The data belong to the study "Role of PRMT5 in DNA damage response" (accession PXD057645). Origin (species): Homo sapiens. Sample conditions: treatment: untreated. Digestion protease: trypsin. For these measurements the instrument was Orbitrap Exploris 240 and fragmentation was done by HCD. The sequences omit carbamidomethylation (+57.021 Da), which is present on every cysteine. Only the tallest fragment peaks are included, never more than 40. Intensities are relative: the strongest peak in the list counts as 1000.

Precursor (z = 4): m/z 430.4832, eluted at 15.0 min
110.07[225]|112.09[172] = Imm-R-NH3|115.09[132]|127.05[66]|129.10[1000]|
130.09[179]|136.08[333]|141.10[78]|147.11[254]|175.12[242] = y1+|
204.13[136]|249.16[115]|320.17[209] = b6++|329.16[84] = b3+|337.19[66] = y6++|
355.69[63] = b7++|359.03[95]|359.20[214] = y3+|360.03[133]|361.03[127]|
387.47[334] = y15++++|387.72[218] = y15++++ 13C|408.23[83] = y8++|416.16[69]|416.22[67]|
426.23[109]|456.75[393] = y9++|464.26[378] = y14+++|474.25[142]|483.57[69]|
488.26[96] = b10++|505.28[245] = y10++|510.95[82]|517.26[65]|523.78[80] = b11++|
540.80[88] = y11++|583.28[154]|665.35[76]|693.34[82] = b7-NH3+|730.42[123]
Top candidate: GDRPGRAPPAASARPSR
How sure: 0.99
Competing matches: n/a
Modifications: none
Formula: C70H119N29O22
Intensity explained: 44%
Backbone bonds with an ion: 10 of 16
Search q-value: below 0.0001
Residues the ladder does not order: G1-D2, P4-R6, S12-R14, P15-S16